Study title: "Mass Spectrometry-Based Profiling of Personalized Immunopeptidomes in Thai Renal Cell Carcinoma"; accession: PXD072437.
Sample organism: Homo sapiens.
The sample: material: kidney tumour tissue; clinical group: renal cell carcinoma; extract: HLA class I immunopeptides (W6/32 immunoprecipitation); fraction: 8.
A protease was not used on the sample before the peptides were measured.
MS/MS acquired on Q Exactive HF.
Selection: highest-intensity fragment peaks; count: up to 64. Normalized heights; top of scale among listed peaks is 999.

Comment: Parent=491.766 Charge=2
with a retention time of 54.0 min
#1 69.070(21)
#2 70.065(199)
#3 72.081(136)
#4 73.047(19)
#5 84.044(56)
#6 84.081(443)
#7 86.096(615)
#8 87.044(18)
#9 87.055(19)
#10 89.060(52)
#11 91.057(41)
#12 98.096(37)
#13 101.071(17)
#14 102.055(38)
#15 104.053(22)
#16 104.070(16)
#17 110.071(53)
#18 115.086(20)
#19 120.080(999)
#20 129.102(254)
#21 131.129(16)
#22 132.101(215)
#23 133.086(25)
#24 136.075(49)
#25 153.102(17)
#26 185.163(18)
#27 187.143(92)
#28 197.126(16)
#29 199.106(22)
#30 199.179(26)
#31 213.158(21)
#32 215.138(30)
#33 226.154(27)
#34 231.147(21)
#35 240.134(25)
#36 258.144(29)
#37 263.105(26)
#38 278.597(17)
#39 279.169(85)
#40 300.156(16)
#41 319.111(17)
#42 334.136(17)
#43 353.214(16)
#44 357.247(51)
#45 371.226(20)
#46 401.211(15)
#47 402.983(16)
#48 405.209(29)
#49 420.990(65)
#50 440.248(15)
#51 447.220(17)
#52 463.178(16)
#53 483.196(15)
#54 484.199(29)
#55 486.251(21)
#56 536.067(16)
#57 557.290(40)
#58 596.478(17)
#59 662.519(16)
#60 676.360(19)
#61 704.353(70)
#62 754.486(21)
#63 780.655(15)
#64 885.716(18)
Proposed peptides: {"KELDAFFL": "confident, 99%"}
Modifications: none
Calculated mass: 981.5171 Da
Explained intensity: 61%
Cleavages seen: 6 of 7
Source protein: Secretagogin (SCGN, O76038)
Residues: 35-42
Protein's organism: Homo sapiens
Precursor neutral mass: 981.517 Da
Ion assignments: 120.080 imm. F, 86.096 imm. L/I, 84.081 imm. K-NH3, 132.101 y1, 279.169 y2, 704.353 b6, 84.044 imm. E-H2O, 557.290 b5, 102.055 imm. E, 258.144 b2, 240.134 b2-H2O, 486.251 b4, 371.226 b3, 676.360 a6, 447.220 internal LDAF, 334.136 internal DAF, 353.214 b3-H2O, 300.156 internal LDA